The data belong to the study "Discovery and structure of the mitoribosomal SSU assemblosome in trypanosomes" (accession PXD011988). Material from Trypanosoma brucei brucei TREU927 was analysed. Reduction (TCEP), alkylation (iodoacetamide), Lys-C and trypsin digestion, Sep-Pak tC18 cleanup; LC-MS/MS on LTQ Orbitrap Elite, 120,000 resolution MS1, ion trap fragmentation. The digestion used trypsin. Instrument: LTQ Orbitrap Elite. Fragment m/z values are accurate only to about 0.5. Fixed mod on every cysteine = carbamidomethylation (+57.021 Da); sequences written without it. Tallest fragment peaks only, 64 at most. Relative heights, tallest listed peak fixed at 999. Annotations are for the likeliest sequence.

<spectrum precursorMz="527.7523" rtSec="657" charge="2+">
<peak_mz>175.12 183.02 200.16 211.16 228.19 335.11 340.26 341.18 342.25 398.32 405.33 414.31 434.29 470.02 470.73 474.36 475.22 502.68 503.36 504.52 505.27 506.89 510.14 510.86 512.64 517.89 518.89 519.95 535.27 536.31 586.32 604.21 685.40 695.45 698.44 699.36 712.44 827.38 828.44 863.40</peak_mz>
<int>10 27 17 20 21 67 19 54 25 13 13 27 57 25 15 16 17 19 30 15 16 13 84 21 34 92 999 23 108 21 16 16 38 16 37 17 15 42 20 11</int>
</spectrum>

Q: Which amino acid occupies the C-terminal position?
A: It is arginine (R).

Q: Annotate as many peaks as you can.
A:
y1 +R	175.12
y2 +C	335.11
y3 +V	434.29
y4 +T	535.27
y5 +Y	698.44
y6 +E	827.38
y6++	414.31
b2 +QV	228.19
b2-NH3	211.16
b4-NH3	503.36
precursor-H2O++	518.89
y4 isotope	536.31
y5 isotope	699.36
y6 isotope	828.44

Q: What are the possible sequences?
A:
  QVEYTVCR	very strong